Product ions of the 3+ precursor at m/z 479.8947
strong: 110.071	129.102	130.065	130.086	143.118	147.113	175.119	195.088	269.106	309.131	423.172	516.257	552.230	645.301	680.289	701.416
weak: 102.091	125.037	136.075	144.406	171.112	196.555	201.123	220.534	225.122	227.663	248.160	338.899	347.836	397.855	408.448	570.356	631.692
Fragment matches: 147.113: y(1) +K, 248.160: y(2) +T, 516.257: y(4) +MH, 645.301: y(5) +E, 195.088: b(2) +HG, 309.131: b(3) +N, 552.230: b(5) +WG, 680.289: b(7) +AG, 129.102: y(1)-H2O, 130.086: y(1)-NH3, 143.118: int(GL-CO), 171.112: int(GL), 269.106: int(MH), 110.071: H immonium
Plausible peptides:
1. HGNWGAGLEMHTK (confidence 0.99)
Elemental formula: C62H92N20O18S; Intensity explained: 58%; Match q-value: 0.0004; Precursor neutral mass: 1436.662 Da; Residues the ladder does not order: H1-G2, W4-G5, A6-G7, M10-H11

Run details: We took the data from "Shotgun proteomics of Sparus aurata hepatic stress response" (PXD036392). The material is from Sparus aurata. Sample conditions: material: liver; trial: net handling; time: 45 days. Enzyme: trypsin. MS/MS acquired on Q Exactive.